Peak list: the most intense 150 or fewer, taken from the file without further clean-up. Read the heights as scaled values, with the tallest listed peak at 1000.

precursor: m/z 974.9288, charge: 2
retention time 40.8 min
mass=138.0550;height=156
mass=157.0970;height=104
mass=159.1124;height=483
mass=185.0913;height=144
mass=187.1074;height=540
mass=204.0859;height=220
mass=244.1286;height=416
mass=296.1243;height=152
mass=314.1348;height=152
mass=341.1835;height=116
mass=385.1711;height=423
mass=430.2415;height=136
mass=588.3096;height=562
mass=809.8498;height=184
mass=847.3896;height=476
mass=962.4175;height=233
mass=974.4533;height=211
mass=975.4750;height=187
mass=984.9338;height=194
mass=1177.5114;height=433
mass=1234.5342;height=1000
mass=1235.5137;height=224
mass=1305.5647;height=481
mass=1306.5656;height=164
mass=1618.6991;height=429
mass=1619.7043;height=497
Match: SVGSPSEAGSQDSGDGTTGPR
Conf.: 0.99
PTMs: none | Elemental formula: C75H121N25O36 | Theoretical neutral mass: 1947.8406 Da | Precursor mass error: +1.3 ppm | Matched intensity: 86% | Backbone bonds with an ion: 10 of 20 | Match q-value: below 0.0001 | Source protein: Dynein, cytoplasmic 1, intermediate chain 2a (dync1i2a, E7F6H7) | Position in protein: 85-105 | Species: Danio rerio | Order not shown by the fragments: S1-V2, P5-E7, S10-Q11, S13-D15, G16-T17, T18-R21
Fragment assignments: y4 430.24 | y6 588.31 | y9 847.39 | y10 962.42 | y12 1177.51 | y13 1234.53 | y14 1305.56 | y17 1618.70 | y17++ 809.85 | b2 187.11 | b3 244.13 | a2 159.11 | internal VG 157.10 | internal SP 185.09 | internal PSE-H2O 296.12 | internal PSE 314.13 | internal VGSP 341.18 | internal PSEA 385.17 | y14 M+1 1306.57 | y17 M+1 1619.70

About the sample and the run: The origin of the sample is Danio rerio. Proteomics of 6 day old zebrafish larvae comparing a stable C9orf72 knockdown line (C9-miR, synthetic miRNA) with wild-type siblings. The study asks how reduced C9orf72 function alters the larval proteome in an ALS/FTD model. Larvae lysed, TCA/acetone precipitation, urea, DTT reduction, iodoacetamide alkylation, trypsin digestion, C18 ZipTip cleanup; Easy-nLC II nanoLC on C18 column coupled to Q Exactive, data-dependent top17, 140 min gradient. Sample details: material: whole larvae; time: 6 days post fertilization. Proteins were proteolysed with trypsin. Which instrument? Q Exactive.